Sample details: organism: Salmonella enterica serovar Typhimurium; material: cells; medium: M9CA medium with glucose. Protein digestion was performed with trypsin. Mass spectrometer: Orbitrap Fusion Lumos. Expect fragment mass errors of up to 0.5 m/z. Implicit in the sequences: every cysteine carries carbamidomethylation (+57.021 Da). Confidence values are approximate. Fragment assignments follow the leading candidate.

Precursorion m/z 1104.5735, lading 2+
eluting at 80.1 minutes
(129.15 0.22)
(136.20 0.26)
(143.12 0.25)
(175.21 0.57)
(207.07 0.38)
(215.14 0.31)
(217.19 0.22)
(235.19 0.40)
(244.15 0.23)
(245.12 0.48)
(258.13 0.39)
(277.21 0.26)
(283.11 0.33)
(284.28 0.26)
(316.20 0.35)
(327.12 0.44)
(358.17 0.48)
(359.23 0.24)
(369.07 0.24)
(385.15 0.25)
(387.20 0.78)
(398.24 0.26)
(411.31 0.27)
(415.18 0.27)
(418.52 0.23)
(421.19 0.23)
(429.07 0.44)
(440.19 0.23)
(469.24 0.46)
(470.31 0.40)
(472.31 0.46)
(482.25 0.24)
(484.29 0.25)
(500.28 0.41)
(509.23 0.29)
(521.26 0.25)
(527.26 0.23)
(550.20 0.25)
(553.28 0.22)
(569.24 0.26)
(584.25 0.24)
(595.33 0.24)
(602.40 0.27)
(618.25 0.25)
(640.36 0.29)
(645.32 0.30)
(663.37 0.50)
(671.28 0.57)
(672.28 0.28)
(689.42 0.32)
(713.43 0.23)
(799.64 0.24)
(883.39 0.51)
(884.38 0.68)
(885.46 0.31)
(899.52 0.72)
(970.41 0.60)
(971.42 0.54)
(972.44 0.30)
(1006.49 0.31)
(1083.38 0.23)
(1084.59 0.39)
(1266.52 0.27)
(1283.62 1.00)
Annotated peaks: {"y5": 602.40, "y6": 689.42, "y8": 899.52, "y12": 1283.62, "b2": 143.12, "b3": 258.13, "b4": 387.20, "b5": 500.28, "b6": 663.37, "y1-H2O": 129.15, "y4-NH3": 484.29, "b4-H2O": 369.07, "b5-H2O": 482.25, "b6-H2O": 645.32, "a5": 472.31, "imm Y": 136.20}
Proposed peptide: AADEIYYVPEGTPLSTQLIK
Assignment confidence: 90%
Elemental formula: C101H158N22O33
Theoretical neutral mass: 2207.1362 Da
Precursor error: -1.7 ppm
Cleavages seen: 9 of 19
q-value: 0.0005
Neutral mass: 2207.132 Da